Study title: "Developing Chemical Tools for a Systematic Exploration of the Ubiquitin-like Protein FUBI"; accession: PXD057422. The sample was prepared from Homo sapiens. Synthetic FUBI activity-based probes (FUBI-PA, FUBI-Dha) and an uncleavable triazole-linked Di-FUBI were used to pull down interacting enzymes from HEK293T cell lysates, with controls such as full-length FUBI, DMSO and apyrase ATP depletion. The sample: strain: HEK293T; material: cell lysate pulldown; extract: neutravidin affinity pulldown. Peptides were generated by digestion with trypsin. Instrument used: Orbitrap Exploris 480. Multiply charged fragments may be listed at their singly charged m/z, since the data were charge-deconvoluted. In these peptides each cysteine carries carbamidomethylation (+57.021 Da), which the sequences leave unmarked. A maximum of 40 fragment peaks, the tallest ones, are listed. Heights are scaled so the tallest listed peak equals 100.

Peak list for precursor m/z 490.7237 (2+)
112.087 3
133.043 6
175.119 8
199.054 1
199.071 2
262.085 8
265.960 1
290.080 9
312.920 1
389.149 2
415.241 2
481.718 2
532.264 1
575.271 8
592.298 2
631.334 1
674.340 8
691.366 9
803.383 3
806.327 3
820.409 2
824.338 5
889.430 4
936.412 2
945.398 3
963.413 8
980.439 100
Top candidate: CEVCTRR
Reliability: confident
Modified residues: only the fixed ones; Formula: C36H65N15O13S2; Bonds covered: 4 of 6; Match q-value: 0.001; Source protein: Ubiquitin carboxyl-terminal hydrolase 16 (USP16, Q9Y5T5); Order taken from the database: C4-R6
Marked peaks: y1 +R 175.119, y4 +CTR 592.298, y5 +V 691.366, y6 +E 820.409, b2 +CE 290.080, b3 +V 389.149, b6 +CTR 806.327, y3-NH3 415.241, y4-NH3 575.271, y5-NH3 674.340, y6-NH3 803.383, a1 133.043, a2 262.085, p-H2O++ 481.718, p 980.439, immonium R-NH3 112.087